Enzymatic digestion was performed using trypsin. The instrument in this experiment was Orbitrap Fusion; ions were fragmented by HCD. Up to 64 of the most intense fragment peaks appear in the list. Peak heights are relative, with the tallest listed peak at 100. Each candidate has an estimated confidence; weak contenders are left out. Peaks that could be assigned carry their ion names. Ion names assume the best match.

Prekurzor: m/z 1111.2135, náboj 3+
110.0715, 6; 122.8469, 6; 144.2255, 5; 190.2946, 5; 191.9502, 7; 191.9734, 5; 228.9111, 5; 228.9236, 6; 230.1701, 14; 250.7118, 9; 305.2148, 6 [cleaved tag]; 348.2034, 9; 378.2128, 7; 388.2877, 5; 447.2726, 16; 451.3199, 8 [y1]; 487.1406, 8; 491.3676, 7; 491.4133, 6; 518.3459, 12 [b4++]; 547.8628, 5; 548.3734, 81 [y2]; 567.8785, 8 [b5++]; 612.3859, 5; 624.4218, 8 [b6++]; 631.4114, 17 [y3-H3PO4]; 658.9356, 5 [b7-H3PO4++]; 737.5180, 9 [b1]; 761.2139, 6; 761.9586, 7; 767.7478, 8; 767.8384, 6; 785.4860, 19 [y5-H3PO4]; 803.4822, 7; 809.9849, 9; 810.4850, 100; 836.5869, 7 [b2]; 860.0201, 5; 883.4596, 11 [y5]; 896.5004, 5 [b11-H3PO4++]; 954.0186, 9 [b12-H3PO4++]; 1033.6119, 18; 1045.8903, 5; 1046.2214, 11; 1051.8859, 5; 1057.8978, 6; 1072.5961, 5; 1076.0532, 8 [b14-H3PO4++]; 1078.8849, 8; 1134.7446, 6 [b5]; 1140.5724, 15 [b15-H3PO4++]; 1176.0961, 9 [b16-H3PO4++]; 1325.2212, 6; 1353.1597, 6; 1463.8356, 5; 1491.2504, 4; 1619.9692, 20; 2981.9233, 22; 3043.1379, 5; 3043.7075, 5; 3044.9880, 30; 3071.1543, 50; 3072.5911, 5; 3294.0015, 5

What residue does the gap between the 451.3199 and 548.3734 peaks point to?
The gap amounts to 97.0535; the matching residue is proline (P) at residue mass 97.0528.

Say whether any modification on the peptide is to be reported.
Yes, the peptide has a TMTpro tag on the N-terminus, a TMTpro tag on K1, phosphorylation on S7, carbamidomethylation on C8, phosphorylation on T19 and a TMTpro tag on K21.

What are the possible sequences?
{"(tmtpro)-K(tmtpro)VAQVLS(ph)C(cam)EGEDEDEAPGT(ph)PK(tmtpro)": "99%"}

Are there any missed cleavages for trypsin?
1 altogether: after K1.

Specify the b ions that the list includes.
b1, b2, b4, b5 and b6.

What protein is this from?
DNA ligase 1 (Lig1, P37913), residues 59 to 79.

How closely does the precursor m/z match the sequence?
m/z (calc) = 1111.2044; error = +8.2 ppm.